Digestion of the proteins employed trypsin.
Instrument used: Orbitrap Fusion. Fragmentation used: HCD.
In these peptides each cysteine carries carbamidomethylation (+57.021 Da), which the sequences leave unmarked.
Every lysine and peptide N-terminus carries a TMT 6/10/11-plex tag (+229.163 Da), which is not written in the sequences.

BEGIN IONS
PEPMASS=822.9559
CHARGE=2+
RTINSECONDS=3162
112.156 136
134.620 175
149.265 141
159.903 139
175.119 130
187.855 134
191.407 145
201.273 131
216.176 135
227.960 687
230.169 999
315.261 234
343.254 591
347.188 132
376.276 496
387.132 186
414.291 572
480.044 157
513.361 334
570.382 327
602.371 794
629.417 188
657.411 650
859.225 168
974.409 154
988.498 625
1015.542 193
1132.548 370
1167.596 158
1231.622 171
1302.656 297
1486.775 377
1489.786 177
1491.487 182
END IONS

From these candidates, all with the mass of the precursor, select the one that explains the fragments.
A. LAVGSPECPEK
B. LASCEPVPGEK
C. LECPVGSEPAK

Option A, LAVGSPECPEK.

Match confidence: 99%
Explained peaks: 376.276 -> y1 | 602.371 -> y3 | 988.498 -> y6 | 1132.548 -> y8 | 1231.622 -> y9 | 1302.656 -> y10 | 343.254 -> b1 | 414.291 -> b2 | 513.361 -> b3 | 570.382 -> b4 | 657.411 -> b5 | 315.261 -> a1 | 629.417 -> a5 | 387.132 -> internal PEC | 230.169 -> whole tag